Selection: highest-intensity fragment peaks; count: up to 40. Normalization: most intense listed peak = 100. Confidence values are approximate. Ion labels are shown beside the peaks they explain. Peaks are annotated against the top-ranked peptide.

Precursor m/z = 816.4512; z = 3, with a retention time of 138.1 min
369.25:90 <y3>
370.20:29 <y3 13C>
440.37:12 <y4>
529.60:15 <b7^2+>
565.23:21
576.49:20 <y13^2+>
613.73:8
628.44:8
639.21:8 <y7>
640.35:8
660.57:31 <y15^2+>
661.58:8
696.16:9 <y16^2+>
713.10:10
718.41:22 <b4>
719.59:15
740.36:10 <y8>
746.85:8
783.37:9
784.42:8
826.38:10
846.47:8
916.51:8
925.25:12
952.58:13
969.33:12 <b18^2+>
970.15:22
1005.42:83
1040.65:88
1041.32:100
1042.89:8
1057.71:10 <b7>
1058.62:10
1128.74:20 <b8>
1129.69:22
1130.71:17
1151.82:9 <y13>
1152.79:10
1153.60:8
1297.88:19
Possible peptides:
1) [+229.1629]-MIMLPLEAPAPAATATGAAAPPR - 0.90
PTMs: a TMT 6/10/11-plex tag on the N-terminus
Molecular formula: C106[13C]4H184N27[15N]O30S2
Calculated monoisotopic mass: 2446.3279 Da
Precursor error: +1.6 ppm
Backbone bonds with an ion: 9 of 22
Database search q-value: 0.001
Neutral mass: 2446.332 Da
Stretches of unproven order: M1-L4, P5-E7, P9-A10, P11-A15, G17-A18, P21-R23

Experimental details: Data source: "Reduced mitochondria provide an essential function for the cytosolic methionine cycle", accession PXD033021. Taxon: Paratrimastix pyriformis. Experimental condition: material: cells; tmt channels: differential centrifugation subcellular fractions (LOPIT). The sample was digested using trypsin. The spectra come from Orbitrap Fusion, and fragmentation was by CID. Fragment tolerance: 0.5 m/z.